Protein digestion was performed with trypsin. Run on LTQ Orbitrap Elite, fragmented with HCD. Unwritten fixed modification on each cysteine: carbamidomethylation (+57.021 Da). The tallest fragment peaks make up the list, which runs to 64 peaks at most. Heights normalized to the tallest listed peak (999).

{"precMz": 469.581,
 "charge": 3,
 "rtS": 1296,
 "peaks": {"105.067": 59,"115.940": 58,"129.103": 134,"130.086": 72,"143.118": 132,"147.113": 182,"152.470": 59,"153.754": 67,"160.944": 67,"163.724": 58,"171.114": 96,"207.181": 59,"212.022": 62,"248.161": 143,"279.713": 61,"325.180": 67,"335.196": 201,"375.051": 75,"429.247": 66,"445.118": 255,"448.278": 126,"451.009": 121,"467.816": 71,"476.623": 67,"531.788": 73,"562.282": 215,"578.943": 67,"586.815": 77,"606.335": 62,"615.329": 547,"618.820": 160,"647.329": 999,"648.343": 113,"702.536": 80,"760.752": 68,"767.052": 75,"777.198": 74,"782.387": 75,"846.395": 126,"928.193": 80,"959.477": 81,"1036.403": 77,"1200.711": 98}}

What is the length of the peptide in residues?
A total of 12 residues.

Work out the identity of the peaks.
{"y11^2+": 647.329, "y11-64^2+": 615.329, "y9^2+": 562.282, "y3": 335.196, "y1": 147.113, "y10^2+": 618.820, "y2": 248.161, "y1-18": 129.103, "a2": 143.118, "y4": 448.278, "b2": 171.114, "b8": 959.477, "y10-64^2+": 586.815, "y1-17": 130.086}

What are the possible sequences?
{"LGLM(ox)REQDISTK": "almost certain, 99%"}

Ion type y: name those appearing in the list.
y1, y2, y3, y4, y9, y10 and y11.

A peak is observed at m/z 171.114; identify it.
The m/z 171.114 peak is b2, meaning the first 2 residues (LG), charge 1+.

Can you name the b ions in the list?
b2 and b8.